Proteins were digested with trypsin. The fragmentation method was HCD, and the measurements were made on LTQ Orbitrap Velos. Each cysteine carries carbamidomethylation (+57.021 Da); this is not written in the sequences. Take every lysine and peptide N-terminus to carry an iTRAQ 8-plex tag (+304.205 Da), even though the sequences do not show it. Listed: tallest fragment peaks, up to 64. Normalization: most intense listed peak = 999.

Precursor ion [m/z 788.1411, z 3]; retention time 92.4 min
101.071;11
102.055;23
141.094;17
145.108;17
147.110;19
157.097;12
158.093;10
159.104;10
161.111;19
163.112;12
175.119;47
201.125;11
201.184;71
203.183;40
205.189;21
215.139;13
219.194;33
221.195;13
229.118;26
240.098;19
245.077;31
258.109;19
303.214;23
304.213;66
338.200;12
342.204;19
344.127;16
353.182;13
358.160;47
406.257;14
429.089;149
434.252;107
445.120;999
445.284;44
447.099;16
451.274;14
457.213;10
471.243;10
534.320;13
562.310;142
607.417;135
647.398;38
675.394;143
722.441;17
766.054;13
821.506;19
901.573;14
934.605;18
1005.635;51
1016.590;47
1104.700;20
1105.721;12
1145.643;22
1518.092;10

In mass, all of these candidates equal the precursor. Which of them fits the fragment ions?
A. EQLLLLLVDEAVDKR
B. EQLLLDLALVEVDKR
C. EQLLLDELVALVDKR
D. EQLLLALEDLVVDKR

Selected: C, EQLLLDELVALVDKR. Matching the b and y ions to the spectrum gives 9 for A, 10 for B, 14 for C and 9 for D.

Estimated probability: 99%
Marked peaks: imm. Q at 101.071 | imm. E at 102.055 | y1-NH3 at 158.093 | y1 at 175.119 | y2++ at 304.213 | int. LLD at 342.204 | int. LDE at 358.160 | a1 at 406.257 | b1 at 434.252 | int. LLDE at 471.243 | a2 at 534.320 | b2 at 562.310 | y2 at 607.417 | a3 at 647.398 | b3 at 675.394 | y3 at 722.441 | y4 at 821.506 | b5 at 901.573 | y5 at 934.605 | y6 at 1005.635 | b6 at 1016.590 | y7 at 1104.700 | y7 isotope at 1105.721 | b7 at 1145.643